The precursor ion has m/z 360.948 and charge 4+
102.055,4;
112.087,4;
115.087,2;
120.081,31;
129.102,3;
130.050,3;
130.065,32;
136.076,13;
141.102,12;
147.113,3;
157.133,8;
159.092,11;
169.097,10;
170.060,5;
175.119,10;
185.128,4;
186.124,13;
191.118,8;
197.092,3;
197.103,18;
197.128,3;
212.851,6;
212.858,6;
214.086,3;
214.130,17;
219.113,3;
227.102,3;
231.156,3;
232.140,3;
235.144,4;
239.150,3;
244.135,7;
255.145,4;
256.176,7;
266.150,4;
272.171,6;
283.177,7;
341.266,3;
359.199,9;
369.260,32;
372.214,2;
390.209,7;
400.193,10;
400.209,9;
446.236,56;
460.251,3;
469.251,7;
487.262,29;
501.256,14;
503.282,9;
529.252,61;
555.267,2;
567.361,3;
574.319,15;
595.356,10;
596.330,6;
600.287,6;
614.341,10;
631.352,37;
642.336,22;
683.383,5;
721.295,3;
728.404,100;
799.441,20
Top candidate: GRWELAPK(cam)SSPR (prob. 75%); or another sequence or form (prob. 25%)
Neutral mass: 1439.763 Da
Fragment ions: 728.40 y6 | 529.25 b4 | 446.24 y4 | 631.35 y5 | 642.34 b5 | 799.44 y7 | 197.10 b2-NH3 | 214.13 b2 | 501.26 a4 | 141.10 int AP-CO | 159.09 Imm-W | 175.12 y1 | 169.10 int AP | 614.34 a5 | 400.21 b3 | 359.20 y3 | 157.13 int LA-CO | 283.18 int PK(cam) | 272.17 y2 | 185.13 int LA | 102.06 Imm-E | 112.09 Imm-R-NH3 | 255.15 y2-NH3 | 372.21 a3

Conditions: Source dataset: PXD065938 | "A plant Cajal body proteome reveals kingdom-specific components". This one is from Nicotiana benthamiana. Sample details: material: leaf; extract: streptavidin-enriched biotinylated proteins; treatment: biotin labelling; method: Q Exactive HF, top7; pooled peak list. Digestion: trypsin. Charge deconvolution was applied to those fragments whose charge was readable.